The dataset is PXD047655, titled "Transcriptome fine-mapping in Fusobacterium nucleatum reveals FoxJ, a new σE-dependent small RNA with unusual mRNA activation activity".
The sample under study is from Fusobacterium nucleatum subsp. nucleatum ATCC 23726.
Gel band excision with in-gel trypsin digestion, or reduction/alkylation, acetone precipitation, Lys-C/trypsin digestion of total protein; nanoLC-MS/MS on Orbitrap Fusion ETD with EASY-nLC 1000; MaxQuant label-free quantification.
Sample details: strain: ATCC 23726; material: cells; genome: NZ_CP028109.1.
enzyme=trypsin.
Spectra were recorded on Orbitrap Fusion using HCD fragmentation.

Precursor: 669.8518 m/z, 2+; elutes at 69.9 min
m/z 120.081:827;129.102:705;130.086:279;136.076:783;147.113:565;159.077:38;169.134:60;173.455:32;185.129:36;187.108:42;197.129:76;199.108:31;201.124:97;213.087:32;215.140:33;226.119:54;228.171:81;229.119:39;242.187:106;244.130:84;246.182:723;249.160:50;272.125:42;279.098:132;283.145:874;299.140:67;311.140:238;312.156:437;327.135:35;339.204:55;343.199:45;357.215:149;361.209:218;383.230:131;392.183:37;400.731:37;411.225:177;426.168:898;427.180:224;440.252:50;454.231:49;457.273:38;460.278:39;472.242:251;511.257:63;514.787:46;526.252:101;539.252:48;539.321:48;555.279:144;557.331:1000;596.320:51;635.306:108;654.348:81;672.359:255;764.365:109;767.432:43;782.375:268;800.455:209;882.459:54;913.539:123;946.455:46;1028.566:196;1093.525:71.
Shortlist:
1. FYDLKDPVDVK: 0.99
Modifications: none
Formula: C63H95N13O19
Share of listed intensity explained: 88%
Bond coverage: 10 of 10
Protein match: Formimidoylglutamase (hutG, Q8RFN0)
Protein positions: 82-92
Neutral mass: 1337.689 Da
Stretches of unproven order: none
Fragment matches:
y1 +K 147.113
y2 +V 246.182
y3 +D 361.209
y4 +V 460.278
y5 +P 557.331
y6 +D 672.359
y7 +K 800.455
y7^2 400.731
y8 +L 913.539
y8^2 457.273
y9 +D 1028.566
y9^2 514.787
y10^2 +Y 596.320
b2 +FY 311.140
b3 +D 426.168
b4 +L 539.252
b6 +KD 782.375
b9 +PVD 1093.525
y1-H2O 129.102
y1-NH3 130.086
y2-H2O 228.171
y3-H2O 343.199
y5-H2O 539.321
y6-H2O 654.348
b6-H2O 764.365
a2 283.145
a4 511.257
internal PV-CO 169.134
internal PV 197.129
internal DL-CO 201.124
internal DP 213.087
internal DL 229.119
internal LK 242.187
internal KD 244.130
internal YD 279.098
internal DPV 312.156
internal DLK 357.215
internal YDL 392.183
internal PVDV 411.225
internal KDPV 440.252
internal DLKD 472.242
immonium F 120.081
immonium Y 136.076